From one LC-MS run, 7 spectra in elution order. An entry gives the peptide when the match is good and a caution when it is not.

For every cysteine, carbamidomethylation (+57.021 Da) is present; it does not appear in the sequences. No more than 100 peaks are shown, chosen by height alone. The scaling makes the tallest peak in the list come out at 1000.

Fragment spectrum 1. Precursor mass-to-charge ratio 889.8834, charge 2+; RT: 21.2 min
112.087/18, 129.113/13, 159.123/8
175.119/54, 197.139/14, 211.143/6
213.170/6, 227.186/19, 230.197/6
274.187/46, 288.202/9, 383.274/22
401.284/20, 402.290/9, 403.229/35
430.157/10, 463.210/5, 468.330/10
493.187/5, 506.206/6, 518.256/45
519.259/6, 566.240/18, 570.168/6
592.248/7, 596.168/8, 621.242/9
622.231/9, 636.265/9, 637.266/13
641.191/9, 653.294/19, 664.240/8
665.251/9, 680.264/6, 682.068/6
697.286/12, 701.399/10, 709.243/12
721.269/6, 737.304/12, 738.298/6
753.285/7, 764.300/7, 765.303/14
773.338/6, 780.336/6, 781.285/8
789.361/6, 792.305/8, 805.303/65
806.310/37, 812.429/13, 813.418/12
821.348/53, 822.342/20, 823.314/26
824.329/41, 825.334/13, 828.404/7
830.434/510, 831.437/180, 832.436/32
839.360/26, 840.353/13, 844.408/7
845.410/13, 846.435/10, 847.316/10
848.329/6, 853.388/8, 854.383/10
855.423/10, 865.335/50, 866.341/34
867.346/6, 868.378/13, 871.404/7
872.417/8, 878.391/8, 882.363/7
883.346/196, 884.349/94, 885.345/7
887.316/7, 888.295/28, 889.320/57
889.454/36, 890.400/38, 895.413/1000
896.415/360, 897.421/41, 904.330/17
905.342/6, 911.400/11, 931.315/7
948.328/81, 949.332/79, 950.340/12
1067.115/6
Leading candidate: no reliable match
Measured neutral mass: 1777.752 Da

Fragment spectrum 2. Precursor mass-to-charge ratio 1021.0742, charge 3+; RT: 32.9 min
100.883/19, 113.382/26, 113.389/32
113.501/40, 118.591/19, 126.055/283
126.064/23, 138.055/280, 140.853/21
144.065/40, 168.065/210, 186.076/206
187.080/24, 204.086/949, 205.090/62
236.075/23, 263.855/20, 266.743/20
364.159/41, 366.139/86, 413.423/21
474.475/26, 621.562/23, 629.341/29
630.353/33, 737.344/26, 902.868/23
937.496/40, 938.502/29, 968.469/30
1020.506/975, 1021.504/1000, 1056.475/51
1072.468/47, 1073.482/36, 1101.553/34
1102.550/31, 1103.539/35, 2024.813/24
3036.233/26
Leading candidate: no peptide assigned
Measured neutral mass: 3060.201 Da

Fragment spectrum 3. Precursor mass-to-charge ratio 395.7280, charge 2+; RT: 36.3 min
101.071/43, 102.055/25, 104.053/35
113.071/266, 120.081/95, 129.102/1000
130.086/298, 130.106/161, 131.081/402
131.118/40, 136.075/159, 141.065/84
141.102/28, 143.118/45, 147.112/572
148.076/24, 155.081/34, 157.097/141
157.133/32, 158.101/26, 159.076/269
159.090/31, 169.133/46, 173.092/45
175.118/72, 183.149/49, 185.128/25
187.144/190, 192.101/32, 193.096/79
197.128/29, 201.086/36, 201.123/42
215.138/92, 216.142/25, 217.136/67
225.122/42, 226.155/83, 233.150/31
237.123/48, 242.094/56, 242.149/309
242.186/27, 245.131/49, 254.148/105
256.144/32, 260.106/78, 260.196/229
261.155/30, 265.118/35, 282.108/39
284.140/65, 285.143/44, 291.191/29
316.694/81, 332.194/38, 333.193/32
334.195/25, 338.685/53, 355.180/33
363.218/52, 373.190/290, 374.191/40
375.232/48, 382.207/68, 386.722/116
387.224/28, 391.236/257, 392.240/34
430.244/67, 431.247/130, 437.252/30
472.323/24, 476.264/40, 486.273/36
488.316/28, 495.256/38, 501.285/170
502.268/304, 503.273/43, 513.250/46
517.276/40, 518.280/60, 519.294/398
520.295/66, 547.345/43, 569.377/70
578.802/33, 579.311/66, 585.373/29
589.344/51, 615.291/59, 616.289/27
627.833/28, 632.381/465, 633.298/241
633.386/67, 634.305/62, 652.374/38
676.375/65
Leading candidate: GTIQMIK - 85%; something else - 15%
Measured neutral mass: 789.441 Da
Annotation: {"129.102": "y1-H2O", "147.112": "y1", "632.381": "y5", "131.081": "a2", "519.294": "y4", "502.268": "y4-NH3", "130.086": "y1-NH3", "373.190": "internal-IQM", "159.076": "b2", "391.236": "y3", "260.196": "y2", "501.285": "y4-H2O", "130.106": "y1-H2O M+1", "386.722": "prec-H2O²⁺", "254.148": "b3-H2O", "141.065": "b2-H2O", "316.694": "y5²⁺", "382.207": "b4-H2O", "633.386": "y5 M+1", "520.295": "y4 M+1", "513.250": "b5-H2O", "101.071": "Q immonium", "503.273": "y4-NH3 M+1", "374.191": "internal-IQM M+1", "486.273": "internal-IQMI", "104.053": "M immonium", "392.240": "y3 M+1", "387.224": "prec-H2O²⁺ M+1", "242.186": "y2-H2O"}

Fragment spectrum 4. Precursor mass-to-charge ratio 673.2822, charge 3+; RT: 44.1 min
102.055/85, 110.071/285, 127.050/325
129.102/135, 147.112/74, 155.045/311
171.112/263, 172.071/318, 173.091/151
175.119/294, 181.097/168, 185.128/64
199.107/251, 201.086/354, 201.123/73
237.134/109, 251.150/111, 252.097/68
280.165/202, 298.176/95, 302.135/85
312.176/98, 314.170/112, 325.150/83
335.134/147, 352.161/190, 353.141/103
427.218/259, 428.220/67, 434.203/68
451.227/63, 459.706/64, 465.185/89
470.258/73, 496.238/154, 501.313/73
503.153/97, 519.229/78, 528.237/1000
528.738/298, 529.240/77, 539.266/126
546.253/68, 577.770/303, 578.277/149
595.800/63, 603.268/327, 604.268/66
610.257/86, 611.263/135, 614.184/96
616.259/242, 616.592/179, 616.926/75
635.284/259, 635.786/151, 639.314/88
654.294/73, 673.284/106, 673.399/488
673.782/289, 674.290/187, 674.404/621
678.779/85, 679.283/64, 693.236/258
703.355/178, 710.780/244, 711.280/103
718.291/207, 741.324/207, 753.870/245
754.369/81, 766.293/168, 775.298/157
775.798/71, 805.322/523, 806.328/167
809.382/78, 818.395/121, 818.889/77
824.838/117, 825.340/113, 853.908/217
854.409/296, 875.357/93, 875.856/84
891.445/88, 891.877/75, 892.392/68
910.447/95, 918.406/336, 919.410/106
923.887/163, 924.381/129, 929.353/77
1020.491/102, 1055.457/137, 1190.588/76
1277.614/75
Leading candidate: unidentified
Measured neutral mass: 2016.825 Da

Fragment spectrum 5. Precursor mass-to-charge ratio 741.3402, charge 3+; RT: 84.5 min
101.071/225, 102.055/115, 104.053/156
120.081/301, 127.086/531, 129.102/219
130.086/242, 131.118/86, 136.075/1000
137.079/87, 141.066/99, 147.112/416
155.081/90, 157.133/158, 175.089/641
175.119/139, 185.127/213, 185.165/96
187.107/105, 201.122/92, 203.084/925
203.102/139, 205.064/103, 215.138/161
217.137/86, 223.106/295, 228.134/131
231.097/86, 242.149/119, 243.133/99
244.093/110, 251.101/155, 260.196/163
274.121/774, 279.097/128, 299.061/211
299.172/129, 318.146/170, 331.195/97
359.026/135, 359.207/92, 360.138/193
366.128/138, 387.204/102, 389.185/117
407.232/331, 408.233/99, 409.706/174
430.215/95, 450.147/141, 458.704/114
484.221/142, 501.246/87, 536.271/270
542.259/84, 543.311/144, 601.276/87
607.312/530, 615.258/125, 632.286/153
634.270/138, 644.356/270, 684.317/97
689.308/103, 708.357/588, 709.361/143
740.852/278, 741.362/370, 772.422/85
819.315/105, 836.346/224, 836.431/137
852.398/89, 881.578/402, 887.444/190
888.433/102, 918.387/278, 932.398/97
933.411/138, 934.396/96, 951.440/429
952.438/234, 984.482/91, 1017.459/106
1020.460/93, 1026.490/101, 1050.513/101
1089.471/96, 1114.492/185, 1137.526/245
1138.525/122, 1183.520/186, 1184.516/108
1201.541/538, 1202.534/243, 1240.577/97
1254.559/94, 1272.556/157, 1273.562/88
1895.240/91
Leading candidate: no confident match
Measured neutral mass: 2220.999 Da

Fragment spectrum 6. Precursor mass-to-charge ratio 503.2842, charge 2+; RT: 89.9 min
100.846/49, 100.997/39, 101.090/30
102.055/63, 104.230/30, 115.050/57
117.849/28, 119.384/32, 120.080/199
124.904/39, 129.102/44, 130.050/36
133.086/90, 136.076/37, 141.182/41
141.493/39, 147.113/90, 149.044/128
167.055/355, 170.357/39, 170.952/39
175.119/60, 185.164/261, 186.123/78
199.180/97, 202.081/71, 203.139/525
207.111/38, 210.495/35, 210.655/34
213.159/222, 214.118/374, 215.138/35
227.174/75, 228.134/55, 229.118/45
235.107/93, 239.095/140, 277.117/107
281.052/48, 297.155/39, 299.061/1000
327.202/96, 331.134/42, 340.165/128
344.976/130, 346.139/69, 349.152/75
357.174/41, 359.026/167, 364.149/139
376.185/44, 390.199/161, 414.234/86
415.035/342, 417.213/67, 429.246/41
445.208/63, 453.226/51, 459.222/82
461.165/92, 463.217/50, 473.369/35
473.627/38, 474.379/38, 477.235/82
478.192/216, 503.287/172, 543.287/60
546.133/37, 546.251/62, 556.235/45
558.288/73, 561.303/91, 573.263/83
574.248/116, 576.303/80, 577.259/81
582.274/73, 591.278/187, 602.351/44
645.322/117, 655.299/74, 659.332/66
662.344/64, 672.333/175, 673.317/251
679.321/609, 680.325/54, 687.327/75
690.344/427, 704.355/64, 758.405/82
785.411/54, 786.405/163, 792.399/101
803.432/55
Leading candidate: VLNSFELLA - 85%; something else - 15%
Measured neutral mass: 1004.554 Da
Annotation: {"203.139": "y2", "690.344": "b6", "185.164": "a2", "673.317": "b6-NH3", "213.159": "b2", "478.192": "internal-NSFE", "120.080": "F immonium", "672.333": "b6-H2O", "503.287": "internal-FELL", "786.405": "b7-NH3", "390.199": "internal-FEL", "364.149": "internal-SFE", "327.202": "b3", "561.303": "b5", "414.234": "b4", "477.235": "internal-SFEL", "349.152": "internal-NSF", "346.139": "internal-SFE-H2O", "102.055": "E immonium", "543.287": "b5-H2O", "803.432": "b7", "785.411": "b7-H2O"}

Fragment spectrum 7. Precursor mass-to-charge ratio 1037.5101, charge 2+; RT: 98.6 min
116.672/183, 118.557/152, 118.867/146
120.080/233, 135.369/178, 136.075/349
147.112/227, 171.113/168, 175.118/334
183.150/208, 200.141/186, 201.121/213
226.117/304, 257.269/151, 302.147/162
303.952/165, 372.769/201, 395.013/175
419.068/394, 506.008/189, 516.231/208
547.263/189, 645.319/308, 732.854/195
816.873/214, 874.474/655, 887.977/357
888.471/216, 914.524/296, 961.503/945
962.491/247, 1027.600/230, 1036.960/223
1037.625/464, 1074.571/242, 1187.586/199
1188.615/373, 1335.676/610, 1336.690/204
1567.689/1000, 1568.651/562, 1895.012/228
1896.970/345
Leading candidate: unassigned
Measured neutral mass: 2073.006 Da

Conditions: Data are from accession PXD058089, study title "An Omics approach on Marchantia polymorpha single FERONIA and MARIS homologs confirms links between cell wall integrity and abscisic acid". The origin of the sample is Marchantia polymorpha. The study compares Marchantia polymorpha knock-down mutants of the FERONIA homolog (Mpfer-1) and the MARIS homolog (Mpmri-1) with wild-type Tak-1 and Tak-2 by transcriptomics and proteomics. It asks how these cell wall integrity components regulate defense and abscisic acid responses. Sample details: run type: fraction series; material: thallus with rhizoids; pooled conditions: Tak-1, Tak-2, Mpfer-1, Mpmri-1; extract: strong cation exchange fractionation; fraction: SCX fraction 5. Proteins were subjected to digestion with trypsin. Which instrument and fragmentation? Q Exactive Plus and HCD.